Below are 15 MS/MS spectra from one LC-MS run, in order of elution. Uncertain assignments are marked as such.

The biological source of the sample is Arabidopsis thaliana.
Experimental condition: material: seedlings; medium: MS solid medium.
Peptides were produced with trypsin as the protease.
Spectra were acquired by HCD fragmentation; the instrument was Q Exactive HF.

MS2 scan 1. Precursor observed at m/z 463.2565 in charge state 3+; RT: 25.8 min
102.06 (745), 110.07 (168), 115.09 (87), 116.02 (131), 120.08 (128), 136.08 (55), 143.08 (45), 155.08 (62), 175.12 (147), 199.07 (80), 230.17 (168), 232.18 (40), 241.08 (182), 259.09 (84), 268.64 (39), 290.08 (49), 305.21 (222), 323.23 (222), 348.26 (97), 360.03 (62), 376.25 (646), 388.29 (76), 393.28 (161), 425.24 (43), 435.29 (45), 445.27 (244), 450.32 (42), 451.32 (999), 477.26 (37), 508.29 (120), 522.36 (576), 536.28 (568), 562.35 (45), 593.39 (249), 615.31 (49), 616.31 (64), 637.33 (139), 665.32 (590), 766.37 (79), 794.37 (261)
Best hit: (tmtpro)-AC(cam)EEAAK(tmtpro) with an M+1 precursor (very high, 99%)
Bonds covered: 6 of 6
Fragment annotation:
451.32 → y(1)
522.36 → y(2)
593.39 → y(3)
376.25 → b(1)
536.28 → b(2)
665.32 → b(3)
794.37 → b(4)
348.26 → a(1)
508.29 → a(2)
637.33 → a(3)
766.37 → a(4)
115.09 → internal-AA-CO
143.08 → internal-AA
241.08 → internal-EE-H2O
259.09 → internal-EE
290.08 → internal-C(cam)E
102.06 → E immonium
305.21 → tag ion

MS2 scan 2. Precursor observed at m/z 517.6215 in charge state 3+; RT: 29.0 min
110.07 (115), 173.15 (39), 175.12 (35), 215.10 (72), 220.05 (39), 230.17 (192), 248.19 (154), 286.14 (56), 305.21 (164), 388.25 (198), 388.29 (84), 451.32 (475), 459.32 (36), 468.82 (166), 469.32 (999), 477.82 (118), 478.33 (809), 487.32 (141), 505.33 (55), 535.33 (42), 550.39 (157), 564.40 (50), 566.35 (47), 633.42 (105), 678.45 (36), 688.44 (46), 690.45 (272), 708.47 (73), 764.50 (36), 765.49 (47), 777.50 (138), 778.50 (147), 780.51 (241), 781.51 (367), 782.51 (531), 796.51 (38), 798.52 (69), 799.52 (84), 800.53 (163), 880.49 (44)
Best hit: (tmtpro)-AIDDAGHDK(tmtpro) with an M+1 precursor (very low, 30%)
Fragment annotation:
451.32 → y(1)
566.35 → y(2)
110.07 → H immonium
305.21 → tag ion

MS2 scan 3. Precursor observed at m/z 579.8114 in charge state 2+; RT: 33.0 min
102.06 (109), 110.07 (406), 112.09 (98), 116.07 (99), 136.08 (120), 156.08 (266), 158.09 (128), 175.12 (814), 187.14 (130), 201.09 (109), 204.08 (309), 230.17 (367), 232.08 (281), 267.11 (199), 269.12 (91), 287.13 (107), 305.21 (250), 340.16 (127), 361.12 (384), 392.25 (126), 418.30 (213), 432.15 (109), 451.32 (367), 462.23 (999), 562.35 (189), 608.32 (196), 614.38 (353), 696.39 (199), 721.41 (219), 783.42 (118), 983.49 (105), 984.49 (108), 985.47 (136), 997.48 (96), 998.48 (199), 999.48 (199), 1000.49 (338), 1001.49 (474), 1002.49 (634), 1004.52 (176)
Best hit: (tmtpro)-IYDSAER with an M+1 precursor (high, 90%)
Bonds covered: 4 of 6
Fragment annotation:
175.12 → y(1)
462.23 → y(4)
418.30 → b(1)
696.39 → b(3)
783.42 → b(4)
158.09 → y(1)-NH3
287.13 → y(2)-NH3
102.06 → E immonium
112.09 → R-NH3 immonium
136.08 → Y immonium
305.21 → tag ion

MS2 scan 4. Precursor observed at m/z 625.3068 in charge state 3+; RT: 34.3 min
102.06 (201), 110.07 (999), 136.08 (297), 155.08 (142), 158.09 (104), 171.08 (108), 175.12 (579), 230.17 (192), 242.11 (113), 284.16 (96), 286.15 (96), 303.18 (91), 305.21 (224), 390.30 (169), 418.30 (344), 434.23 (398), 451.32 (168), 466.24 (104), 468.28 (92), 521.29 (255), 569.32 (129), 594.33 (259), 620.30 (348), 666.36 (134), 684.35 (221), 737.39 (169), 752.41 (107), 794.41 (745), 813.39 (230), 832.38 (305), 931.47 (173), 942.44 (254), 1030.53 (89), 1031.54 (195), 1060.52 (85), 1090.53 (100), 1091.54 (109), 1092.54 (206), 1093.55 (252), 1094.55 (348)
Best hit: (tmtpro)-SEYEEHGASYIQR with an M+1 precursor (very high, 99%)
Bonds covered: 9 of 12
Fragment annotation:
175.12 → y(1)
303.18 → y(2)
666.36 → y(5)
737.39 → y(6)
794.41 → y(7)
931.47 → y(8)
466.24 → y(8)++
1060.52 → y(9)
521.29 → b(2)
684.35 → b(3)
813.39 → b(4)
942.44 → b(5)
158.09 → y(1)-NH3
286.15 → y(2)-NH3
102.06 → E immonium
110.07 → H immonium
136.08 → Y immonium
305.21 → tag ion

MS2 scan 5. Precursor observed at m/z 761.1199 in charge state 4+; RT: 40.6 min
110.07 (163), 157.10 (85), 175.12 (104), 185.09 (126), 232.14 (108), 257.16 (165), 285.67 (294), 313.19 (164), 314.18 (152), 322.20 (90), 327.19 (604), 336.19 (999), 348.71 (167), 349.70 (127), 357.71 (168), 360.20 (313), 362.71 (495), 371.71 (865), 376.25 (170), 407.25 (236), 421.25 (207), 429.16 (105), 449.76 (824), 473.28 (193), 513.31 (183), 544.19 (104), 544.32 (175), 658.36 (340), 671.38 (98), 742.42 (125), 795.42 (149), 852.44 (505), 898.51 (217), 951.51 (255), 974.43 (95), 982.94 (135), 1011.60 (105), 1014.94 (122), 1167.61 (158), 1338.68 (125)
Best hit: (tmtpro)-AHGTAVGLPSEDDM(ox)GNSEVGHNALGAGR with an M+2 precursor (very high, 99%)
Bonds covered: 17 of 27
Fragment annotation:
175.12 → y(1)
232.14 → y(2)
360.20 → y(4)
473.28 → y(5)
544.32 → y(6)
658.36 → y(7)
795.42 → y(8)
852.44 → y(9)
951.51 → y(10)
1014.94 → y(20)++
376.25 → b(1)
513.31 → b(2)
257.16 → b(2)++
285.67 → b(3)++
671.38 → b(4)
336.19 → b(4)++
742.42 → b(5)
371.71 → b(5)++
421.25 → b(6)++
898.51 → b(7)
449.76 → b(7)++
1011.60 → b(8)
982.94 → y(20)-CH4SO++
327.19 → b(4)-H2O++
362.71 → b(5)-H2O++
157.10 → internal-VG
185.09 → internal-PS
429.16 → internal-PSED
544.19 → internal-PSEDD
110.07 → H immonium

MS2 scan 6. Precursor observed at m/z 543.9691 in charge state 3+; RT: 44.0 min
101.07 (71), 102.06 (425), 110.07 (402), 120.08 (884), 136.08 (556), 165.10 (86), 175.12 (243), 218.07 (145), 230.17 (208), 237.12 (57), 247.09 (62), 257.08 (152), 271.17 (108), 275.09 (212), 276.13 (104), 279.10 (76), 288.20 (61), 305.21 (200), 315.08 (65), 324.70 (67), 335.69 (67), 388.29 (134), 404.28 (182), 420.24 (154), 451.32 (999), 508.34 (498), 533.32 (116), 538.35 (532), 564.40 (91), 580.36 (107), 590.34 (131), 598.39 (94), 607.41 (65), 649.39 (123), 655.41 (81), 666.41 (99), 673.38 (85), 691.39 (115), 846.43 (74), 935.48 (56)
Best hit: (tmtpro)-DLGTEDSVGK(tmtpro) with an M+1 precursor (very high, 99%)
Bonds covered: 7 of 9
Fragment annotation:
451.32 → y(1)
508.34 → y(2)
607.41 → y(3)
420.24 → b(1)
533.32 → b(2)
590.34 → b(3)
691.39 → b(4)
673.38 → b(4)-H2O
102.06 → E immonium
305.21 → tag ion

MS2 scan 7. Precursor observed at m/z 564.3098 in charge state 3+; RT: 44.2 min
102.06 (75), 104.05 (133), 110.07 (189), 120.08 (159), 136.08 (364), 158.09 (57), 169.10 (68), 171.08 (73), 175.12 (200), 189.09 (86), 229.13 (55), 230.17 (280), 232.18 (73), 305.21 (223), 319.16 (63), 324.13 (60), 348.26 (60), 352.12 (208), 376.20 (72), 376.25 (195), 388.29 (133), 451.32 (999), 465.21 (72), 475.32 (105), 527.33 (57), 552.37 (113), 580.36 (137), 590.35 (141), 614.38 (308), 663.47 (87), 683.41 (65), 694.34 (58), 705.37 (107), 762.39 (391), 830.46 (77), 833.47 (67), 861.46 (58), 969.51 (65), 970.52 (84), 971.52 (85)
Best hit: (tmtpro)-AVDDGVN(deam)TYK(tmtpro) (high, 90%)
Bonds covered: 8 of 9
Fragment annotation:
451.32 → y(1)
614.38 → y(2)
830.46 → y(4)
376.25 → b(1)
475.32 → b(2)
590.35 → b(3)
705.37 → b(4)
762.39 → b(5)
861.46 → b(6)
969.51 → y(6)-NH3
348.26 → a(1)
833.47 → a(6)
136.08 → Y immonium
305.21 → tag ion

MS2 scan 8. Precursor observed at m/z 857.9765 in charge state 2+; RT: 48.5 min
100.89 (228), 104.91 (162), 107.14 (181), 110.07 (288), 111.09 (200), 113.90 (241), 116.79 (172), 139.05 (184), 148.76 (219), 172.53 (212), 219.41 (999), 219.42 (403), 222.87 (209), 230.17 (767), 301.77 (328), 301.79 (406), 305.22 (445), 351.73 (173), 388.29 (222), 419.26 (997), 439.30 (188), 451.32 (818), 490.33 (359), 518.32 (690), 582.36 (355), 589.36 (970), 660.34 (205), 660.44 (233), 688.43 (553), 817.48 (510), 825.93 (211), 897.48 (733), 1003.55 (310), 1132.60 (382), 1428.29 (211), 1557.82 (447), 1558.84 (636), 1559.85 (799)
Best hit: (tmtpro)-NVAVEGEEMK(tmtpro) with an M+1 precursor (very high, 99%)
Bonds covered: 8 of 9
Fragment annotation:
451.32 → y(1)
582.36 → y(2)
897.48 → y(5)
419.26 → b(1)
518.32 → b(2)
589.36 → b(3)
688.43 → b(4)
817.48 → b(5)
1003.55 → b(7)
1132.60 → b(8)
490.33 → a(2)
660.44 → a(4)
305.22 → tag ion

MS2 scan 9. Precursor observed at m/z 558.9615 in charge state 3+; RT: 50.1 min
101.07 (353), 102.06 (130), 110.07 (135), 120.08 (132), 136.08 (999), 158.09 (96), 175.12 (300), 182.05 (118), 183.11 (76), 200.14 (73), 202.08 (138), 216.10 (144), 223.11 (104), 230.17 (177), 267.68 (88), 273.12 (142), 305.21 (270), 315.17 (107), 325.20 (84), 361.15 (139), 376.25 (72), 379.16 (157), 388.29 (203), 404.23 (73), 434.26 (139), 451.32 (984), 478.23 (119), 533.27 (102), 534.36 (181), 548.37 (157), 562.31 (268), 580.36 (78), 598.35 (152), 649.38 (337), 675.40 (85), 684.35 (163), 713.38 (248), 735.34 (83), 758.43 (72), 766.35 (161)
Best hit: YSQVVSNALDM(ox)K(tmtpro) (moderate, 80%)
Fragment annotation:
451.32 → y(1)
598.35 → y(2)
713.38 → y(3)
379.16 → b(3)
478.23 → b(4)
534.36 → y(2)-CH4SO
649.38 → y(3)-CH4SO
361.15 → b(3)-H2O
223.11 → a(2)
273.12 → internal-SNA
315.17 → internal-SQV
101.07 → Q immonium
136.08 → Y immonium
305.21 → tag ion

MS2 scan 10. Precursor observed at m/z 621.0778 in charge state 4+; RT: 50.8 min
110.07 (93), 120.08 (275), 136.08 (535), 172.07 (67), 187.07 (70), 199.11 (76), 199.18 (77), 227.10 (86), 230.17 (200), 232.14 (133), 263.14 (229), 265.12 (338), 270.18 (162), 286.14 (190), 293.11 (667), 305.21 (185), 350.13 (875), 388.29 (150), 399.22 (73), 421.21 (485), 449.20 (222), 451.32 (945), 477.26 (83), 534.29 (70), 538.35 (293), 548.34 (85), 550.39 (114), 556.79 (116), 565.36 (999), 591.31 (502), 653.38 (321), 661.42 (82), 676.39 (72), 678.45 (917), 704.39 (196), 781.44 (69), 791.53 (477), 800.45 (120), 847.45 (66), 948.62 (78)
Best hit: (tmtpro)-EALDNHQFTNTPEEVK(tmtpro) with an M+1 precursor (moderate, 65%); or (tmtpro)-EALDNHQFTN(deam)TPEEVK(tmtpro) (very low, 5%)
Fragment annotation (first sequence):
451.32 → y(1)
550.39 → y(2)
847.45 → b(5)
556.79 → b(7)++
661.42 → y(3)-H2O
110.07 → H immonium
120.08 → F immonium
305.21 → tag ion

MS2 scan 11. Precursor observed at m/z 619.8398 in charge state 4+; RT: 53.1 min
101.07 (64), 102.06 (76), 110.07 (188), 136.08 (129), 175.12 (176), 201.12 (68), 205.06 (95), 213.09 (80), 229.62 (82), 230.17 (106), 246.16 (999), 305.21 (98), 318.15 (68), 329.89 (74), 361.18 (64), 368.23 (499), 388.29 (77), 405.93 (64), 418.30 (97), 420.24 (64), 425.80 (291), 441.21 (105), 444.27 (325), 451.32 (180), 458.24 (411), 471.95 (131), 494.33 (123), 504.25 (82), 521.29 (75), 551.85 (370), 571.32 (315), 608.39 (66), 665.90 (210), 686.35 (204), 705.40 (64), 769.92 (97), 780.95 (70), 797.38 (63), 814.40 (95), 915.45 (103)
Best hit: (tmtpro)-IK(tmtpro)HDIDTETQDIPDAR with an M+1 precursor (very high, 99%)
Bonds covered: 14 of 15
Fragment annotation:
175.12 → y(1)
246.16 → y(2)
361.18 → y(3)
458.24 → y(4)
229.62 → y(4)++
571.32 → y(5)
686.35 → y(6)
814.40 → y(7)
915.45 → y(8)
418.30 → b(1)
425.80 → b(2)++
494.33 → b(3)++
329.89 → b(3)+++
551.85 → b(4)++
368.23 → b(4)+++
608.39 → b(5)++
405.93 → b(5)+++
665.90 → b(6)++
444.27 → b(6)+++
780.95 → b(8)++
441.21 → y(4)-NH3
797.38 → y(7)-NH3
213.09 → internal-PD
101.07 → Q immonium
102.06 → E immonium
110.07 → H immonium
305.21 → tag ion

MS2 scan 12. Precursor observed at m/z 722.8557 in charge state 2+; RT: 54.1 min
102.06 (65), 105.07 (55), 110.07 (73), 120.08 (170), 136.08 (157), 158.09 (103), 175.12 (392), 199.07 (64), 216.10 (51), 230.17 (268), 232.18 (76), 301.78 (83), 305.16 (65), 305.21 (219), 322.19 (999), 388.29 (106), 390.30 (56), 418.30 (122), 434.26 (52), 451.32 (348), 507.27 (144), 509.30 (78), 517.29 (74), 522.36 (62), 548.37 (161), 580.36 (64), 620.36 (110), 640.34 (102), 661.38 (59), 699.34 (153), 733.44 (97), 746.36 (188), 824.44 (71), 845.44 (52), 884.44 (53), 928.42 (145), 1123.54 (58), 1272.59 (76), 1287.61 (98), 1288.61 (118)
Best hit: (tmtpro)-PDNDVYDFR (very high, 99%)
Bonds covered: 5 of 8
Fragment annotation:
175.12 → y(1)
322.19 → y(2)
699.34 → y(5)
928.42 → y(7)
517.29 → b(2)
746.36 → b(4)
845.44 → b(5)
158.09 → y(1)-NH3
305.16 → y(2)-NH3
120.08 → F immonium
136.08 → Y immonium
305.21 → tag ion

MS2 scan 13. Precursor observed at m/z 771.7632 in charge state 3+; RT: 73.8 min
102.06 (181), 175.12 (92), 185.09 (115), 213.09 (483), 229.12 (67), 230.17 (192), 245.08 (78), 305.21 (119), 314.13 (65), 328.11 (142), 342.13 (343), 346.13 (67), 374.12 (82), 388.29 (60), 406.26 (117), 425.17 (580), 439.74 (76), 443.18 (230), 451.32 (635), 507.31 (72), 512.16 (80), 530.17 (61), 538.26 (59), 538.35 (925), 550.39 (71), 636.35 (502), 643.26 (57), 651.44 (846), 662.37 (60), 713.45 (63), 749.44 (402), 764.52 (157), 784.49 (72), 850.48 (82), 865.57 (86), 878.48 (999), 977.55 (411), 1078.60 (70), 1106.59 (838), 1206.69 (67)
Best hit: (tmtpro)-TTELEVEPDETILSK(tmtpro) with an M+1 precursor (very high, 99%)
Bonds covered: 12 of 14
Fragment annotation:
451.32 → y(1)
538.35 → y(2)
651.44 → y(3)
764.52 → y(4)
865.57 → y(5)
1206.69 → y(8)
406.26 → b(1)
507.31 → b(2)
636.35 → b(3)
749.44 → b(4)
878.48 → b(5)
977.55 → b(6)
1106.59 → b(7)
850.48 → a(5)
1078.60 → a(7)
185.09 → internal-PD-CO
213.09 → internal-PD
229.12 → internal-EV
245.08 → internal-DE
328.11 → internal-DET-H2O
342.13 → internal-EPD
346.13 → internal-DET
443.18 → internal-PDET
102.06 → E immonium
305.21 → tag ion

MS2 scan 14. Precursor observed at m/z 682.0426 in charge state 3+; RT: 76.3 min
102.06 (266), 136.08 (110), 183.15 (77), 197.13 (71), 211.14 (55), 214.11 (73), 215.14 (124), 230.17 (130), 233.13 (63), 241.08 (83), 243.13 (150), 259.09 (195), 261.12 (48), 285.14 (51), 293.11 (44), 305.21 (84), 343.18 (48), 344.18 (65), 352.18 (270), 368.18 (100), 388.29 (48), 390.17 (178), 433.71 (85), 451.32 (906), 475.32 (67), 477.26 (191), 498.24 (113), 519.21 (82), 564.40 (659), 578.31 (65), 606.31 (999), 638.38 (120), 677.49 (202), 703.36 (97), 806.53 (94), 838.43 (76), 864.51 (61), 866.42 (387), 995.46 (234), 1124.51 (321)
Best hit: (tmtpro)-GDEPYEELEILK(tmtpro) with an M+1 precursor (very high, 99%)
Bonds covered: 10 of 11
Fragment annotation:
451.32 → y(1)
564.40 → y(2)
677.49 → y(3)
806.53 → y(4)
477.26 → b(2)
606.31 → b(3)
703.36 → b(4)
866.42 → b(5)
995.46 → b(6)
1124.51 → b(7)
578.31 → a(3)
838.43 → a(5)
215.14 → internal-EL-CO
233.13 → internal-PY-CO
241.08 → internal-EE-H2O
243.13 → internal-EL
259.09 → internal-EE
261.12 → internal-PY
293.11 → internal-YE
390.17 → internal-EPY
519.21 → internal-EPYE
102.06 → E immonium
136.08 → Y immonium
305.21 → tag ion

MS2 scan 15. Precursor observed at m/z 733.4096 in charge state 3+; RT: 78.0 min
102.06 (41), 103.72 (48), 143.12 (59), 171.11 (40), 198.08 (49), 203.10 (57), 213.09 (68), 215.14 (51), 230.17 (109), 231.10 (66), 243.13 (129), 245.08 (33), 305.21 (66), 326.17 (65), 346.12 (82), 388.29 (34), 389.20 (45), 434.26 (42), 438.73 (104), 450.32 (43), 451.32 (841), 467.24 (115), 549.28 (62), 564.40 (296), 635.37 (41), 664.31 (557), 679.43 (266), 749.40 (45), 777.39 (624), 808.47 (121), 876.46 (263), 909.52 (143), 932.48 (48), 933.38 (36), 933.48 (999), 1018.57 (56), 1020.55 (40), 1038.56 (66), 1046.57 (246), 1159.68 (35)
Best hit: (tmtpro)-EDDIVGILETEDIK(tmtpro) with an M+1 precursor (very high, 99%)
Bonds covered: 13 of 13
Fragment annotation:
451.32 → y(1)
564.40 → y(2)
679.43 → y(3)
808.47 → y(4)
909.52 → y(5)
1038.56 → y(6)
434.26 → b(1)
549.28 → b(2)
664.31 → b(3)
777.39 → b(4)
876.46 → b(5)
933.48 → b(6)
1046.57 → b(7)
1020.55 → y(6)-H2O
749.40 → a(4)
1018.57 → a(7)
143.12 → internal-GI-CO
171.11 → internal-GI
203.10 → internal-ET-CO
213.09 → internal-ET-H2O
215.14 → internal-LE-CO
231.10 → internal-ET
243.13 → internal-LE
245.08 → internal-ED
346.12 → internal-TED
102.06 → E immonium
305.21 → tag ion